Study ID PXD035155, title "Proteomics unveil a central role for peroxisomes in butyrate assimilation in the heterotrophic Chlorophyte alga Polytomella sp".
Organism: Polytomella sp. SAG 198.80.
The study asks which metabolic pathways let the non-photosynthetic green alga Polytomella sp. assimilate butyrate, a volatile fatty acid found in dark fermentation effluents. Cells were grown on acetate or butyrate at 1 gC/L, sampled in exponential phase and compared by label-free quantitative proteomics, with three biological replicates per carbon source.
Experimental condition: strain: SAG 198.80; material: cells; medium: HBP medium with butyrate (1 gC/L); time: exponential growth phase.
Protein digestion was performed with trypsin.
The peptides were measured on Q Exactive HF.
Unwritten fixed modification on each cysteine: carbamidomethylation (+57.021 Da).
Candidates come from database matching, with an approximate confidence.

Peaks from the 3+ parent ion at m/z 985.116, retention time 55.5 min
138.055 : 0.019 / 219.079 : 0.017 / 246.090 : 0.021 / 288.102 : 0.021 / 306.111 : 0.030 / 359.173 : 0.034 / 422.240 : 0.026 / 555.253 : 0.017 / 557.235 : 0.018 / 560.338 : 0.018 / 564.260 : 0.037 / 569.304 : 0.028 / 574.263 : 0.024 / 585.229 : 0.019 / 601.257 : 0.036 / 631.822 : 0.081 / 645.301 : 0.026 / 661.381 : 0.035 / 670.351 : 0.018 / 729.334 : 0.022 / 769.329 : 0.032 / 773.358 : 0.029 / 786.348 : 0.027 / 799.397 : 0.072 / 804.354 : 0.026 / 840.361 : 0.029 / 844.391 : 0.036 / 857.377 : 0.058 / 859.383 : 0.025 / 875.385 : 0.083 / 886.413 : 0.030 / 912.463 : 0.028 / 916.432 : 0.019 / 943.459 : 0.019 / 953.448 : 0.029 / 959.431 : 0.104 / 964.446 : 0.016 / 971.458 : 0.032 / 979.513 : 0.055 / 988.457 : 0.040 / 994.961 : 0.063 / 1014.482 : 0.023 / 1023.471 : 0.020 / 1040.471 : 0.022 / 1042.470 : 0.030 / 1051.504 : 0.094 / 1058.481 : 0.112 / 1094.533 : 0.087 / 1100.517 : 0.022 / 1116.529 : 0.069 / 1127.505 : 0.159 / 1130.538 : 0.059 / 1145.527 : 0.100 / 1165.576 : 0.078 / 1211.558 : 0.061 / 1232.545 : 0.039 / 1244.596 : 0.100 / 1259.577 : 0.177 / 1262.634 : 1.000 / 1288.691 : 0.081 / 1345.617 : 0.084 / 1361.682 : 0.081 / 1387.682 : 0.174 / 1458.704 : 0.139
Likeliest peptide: AM[+15.9949]SLNMGMLASNEEAKEW[+31.9898]IETFGFAK, probability 90%
Modified residues: oxidation on M2 and dioxidation on W18 | Formula: C128H197N31O43S3 | Theoretical neutral mass: 2952.3344 Da | Explained intensity: 28% | Backbone bonds with an ion: 15 of 25 | Protein: Uncharacterized protein (PPAR00522_LOCUS8147, A0A6U0UXS4) | Observed mass: 2952.326 Da
Marked peaks:
1259.577: y10
1387.682: y11
1458.704: y12
959.431: y16^2
1145.527: y20^2
1051.504: y18^2
799.397: y7
994.961: y17^2
1130.538: y9
359.173: internal-LNM
306.111: b3
912.463: y8
569.304: y5
422.240: y4
288.102: b3-H2O
670.351: y6
219.079: b2